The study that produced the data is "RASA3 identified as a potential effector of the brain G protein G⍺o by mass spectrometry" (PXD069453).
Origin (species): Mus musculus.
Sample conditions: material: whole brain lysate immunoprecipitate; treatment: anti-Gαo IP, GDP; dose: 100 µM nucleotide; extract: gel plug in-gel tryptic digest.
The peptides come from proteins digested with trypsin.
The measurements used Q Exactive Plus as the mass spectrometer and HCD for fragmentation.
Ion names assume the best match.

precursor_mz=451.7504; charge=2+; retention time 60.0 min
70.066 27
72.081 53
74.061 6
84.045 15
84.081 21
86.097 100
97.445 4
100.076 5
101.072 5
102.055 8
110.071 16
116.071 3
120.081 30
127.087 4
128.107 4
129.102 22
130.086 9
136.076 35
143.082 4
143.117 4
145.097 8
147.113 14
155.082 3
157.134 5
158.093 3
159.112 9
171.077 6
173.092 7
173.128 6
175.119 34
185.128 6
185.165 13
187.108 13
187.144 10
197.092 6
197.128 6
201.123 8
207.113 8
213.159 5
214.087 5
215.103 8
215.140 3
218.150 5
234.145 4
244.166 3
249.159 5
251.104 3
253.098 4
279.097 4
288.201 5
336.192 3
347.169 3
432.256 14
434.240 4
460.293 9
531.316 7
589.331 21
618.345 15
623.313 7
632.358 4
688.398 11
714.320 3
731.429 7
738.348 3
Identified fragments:
175.119 y1 +R
288.201 y2 +L
589.331 y5 +ETA
688.398 y6 +V
215.103 b2 +[+26.0157]-TS
158.093 y1-NH3
336.192 y6-NH3++
197.092 b2-H2O
100.076 a1
187.108 a2
72.081 immonium V
74.061 immonium T
84.045 immonium E-H2O
86.097 immonium L/I
102.055 immonium E
Matches: {"[+26.0157]-TSVETALR": "probable"}
PTMs: an acetaldehyde adduct on the N-terminus | Monoisotopic mass: 901.4869 Da | Precursor mass error: -0.7 ppm | Explained intensity: 41% | Bond coverage: 4 of 7 | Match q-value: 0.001 | Organism: Mus musculus | Residues whose order the peaks leave open: T1-S2, E4-A6